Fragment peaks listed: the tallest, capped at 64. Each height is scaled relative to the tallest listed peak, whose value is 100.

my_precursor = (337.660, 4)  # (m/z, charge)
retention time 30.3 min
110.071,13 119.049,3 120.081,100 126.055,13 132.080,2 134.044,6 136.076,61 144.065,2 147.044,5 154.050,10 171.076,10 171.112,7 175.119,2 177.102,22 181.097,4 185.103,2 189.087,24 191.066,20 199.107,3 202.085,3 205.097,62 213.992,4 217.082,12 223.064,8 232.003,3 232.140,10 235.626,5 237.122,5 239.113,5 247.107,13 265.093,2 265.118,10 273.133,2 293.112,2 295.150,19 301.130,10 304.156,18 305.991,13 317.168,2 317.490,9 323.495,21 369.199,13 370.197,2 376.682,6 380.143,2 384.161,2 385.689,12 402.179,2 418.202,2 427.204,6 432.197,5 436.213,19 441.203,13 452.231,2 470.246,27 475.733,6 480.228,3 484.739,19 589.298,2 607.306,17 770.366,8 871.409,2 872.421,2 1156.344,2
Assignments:
175.119,y1 +R
232.140,y2 +G
369.199,y3 +H
185.103,y3(2+)
470.246,y4 +T
235.626,y4(2+)
607.306,y5 +H
304.156,y5(2+)
770.366,y6 +Y
385.689,y6(2+)
871.409,y7 +T
436.213,y7(2+)
484.739,y8(2+) +P
323.495,y8(3+)
217.082,b2 +SE
380.143,b3 +Y
452.231,y4-H2O
589.298,y5-H2O
295.150,y5-H2O(2+)
376.682,y6-H2O(2+)
427.204,y7-H2O(2+)
475.733,y8-H2O(2+)
189.087,a2
171.112,internal-PT-CO
181.097,internal-PT-H2O
199.107,internal-PT
237.122,internal-TY-CO
239.113,internal-HT
247.107,internal-TY-H2O
265.118,internal-TY
273.133,internal-YH-CO
293.112,internal-EY
301.130,internal-YH
402.179,internal-TYH
110.071,imm(H)
136.076,imm(Y)
First choice: SEYPTYHTHGR
Est. probability: 0.90
Lower-ranked matches: nothing close
Modifications: none
Molecular formula: C59H82N18O19
Calculated mass: 1346.6004 Da
Bond coverage: 9 of 10
From protein: Mucin-1 (MUC1, P15941)
Neutral mass: 1346.611 Da
Residues whose order the peaks leave open: S1-E2

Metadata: Sample from Homo sapiens. Acquired with HCD fragmentation.